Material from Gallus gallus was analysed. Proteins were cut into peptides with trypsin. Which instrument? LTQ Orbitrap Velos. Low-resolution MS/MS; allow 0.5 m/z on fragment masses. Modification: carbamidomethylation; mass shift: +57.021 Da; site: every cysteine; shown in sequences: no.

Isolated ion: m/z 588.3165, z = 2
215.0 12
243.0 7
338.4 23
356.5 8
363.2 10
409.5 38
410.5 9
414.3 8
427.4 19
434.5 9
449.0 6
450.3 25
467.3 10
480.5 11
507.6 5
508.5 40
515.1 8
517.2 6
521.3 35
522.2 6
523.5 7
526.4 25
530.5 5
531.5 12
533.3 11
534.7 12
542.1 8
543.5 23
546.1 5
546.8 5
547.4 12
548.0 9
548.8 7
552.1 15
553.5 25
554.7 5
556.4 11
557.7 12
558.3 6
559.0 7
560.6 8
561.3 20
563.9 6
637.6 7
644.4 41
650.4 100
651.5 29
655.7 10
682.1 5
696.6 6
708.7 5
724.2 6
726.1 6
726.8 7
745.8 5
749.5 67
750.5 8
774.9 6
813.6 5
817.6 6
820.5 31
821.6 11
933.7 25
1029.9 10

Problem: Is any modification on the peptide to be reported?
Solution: No, none to report.

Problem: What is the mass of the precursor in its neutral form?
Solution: Subtract 1.00728 from the m/z and multiply the result by 2: 1174.618 Da.

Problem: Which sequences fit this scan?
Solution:
#1 EILAVEASTSR, 99%

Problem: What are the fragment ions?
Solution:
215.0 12 unassigned
243.0 7 unassigned
338.4 23 b3-18
356.5 8 unassigned
363.2 10 y3
409.5 38 b4-18
410.5 9 b4-18 M+1
414.3 8 unassigned
427.4 19 b4
434.5 9 unassigned
449.0 6 unassigned
450.3 25 y4
467.3 10 y9^2
480.5 11 unassigned
507.6 5 unassigned
508.5 40 unassigned
515.1 8 unassigned
517.2 6 unassigned
521.3 35 y5
522.2 6 y5 M+1
523.5 7 unassigned
526.4 25 b5
530.5 5 unassigned
531.5 12 unassigned
533.3 11 unassigned
534.7 12 unassigned
542.1 8 unassigned
543.5 23 unassigned
546.1 5 unassigned
546.8 5 unassigned
547.4 12 unassigned
548.0 9 unassigned
548.8 7 unassigned
552.1 15 unassigned
553.5 25 unassigned
554.7 5 unassigned
556.4 11 unassigned
557.7 12 unassigned
558.3 6 unassigned
559.0 7 unassigned
560.6 8 unassigned
561.3 20 unassigned
563.9 6 unassigned
637.6 7 b6-18
644.4 41 unassigned
650.4 100 y6
651.5 29 y6 M+1
655.7 10 unassigned
682.1 5 unassigned
696.6 6 unassigned
708.7 5 unassigned
724.2 6 unassigned
726.1 6 unassigned
726.8 7 unassigned
745.8 5 unassigned
749.5 67 y7
750.5 8 y7 M+1
774.9 6 unassigned
813.6 5 b8
817.6 6 unassigned
820.5 31 y8
821.6 11 y8 M+1
933.7 25 y9
1029.9 10 unassigned

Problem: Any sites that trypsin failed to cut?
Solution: Zero.

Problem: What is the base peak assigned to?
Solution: m/z 650.4 = y6; the last 6 residues (EASTSR), charge 1+.

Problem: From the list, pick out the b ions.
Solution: b4, b5 and b8.